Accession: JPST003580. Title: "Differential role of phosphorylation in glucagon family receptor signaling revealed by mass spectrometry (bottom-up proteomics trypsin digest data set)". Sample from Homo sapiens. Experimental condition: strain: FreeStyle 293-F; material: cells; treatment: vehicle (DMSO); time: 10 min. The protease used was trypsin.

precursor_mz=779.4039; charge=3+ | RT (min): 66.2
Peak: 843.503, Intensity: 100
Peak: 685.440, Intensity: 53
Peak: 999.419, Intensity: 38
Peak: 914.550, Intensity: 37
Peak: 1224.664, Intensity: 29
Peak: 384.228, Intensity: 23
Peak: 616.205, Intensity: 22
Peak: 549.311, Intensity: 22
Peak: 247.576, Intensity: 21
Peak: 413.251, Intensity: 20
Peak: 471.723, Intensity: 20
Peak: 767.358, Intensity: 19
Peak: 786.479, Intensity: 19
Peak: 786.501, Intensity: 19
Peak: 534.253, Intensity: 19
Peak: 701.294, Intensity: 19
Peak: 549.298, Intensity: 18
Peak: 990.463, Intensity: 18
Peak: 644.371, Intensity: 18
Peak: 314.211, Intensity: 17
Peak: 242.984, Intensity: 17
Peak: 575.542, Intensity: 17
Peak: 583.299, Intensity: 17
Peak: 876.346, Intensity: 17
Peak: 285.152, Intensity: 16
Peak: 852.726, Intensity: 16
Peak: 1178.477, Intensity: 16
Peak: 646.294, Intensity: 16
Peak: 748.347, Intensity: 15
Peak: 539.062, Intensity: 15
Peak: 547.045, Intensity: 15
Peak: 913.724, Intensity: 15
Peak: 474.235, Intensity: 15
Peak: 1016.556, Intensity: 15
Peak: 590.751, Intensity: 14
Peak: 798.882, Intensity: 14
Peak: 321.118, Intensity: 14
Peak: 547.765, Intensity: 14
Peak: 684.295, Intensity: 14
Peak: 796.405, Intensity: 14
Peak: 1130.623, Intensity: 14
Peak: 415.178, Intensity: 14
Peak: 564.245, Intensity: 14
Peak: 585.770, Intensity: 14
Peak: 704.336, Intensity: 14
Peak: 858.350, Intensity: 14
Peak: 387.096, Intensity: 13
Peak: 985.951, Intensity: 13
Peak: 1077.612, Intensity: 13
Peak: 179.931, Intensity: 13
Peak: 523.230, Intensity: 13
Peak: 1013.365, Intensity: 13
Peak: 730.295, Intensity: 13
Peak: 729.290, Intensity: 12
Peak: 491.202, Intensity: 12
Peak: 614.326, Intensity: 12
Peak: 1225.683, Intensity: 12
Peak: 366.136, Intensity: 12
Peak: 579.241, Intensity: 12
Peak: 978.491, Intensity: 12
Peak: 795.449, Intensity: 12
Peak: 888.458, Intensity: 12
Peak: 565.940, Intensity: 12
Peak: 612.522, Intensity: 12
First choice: [Carbamidomethyl]-VQVPNC[Carbamidomethyl]DEIFYAGTGNLLLR
Estimated confidence: low
Marked peaks:
- b(2), 285.152
- b(3), 384.228
- y(8)-H2O 2+, 413.251
- int(PNC[Carbamidomethyl]DE), 616.205
- y(6), 685.440
- int(PNC[Carbamidomethyl]DEI), 729.290
- y(7), 786.479
- y(8), 843.503
- y(9), 914.550
- b(8), 999.419
- y(10), 1077.612
- y(11), 1224.664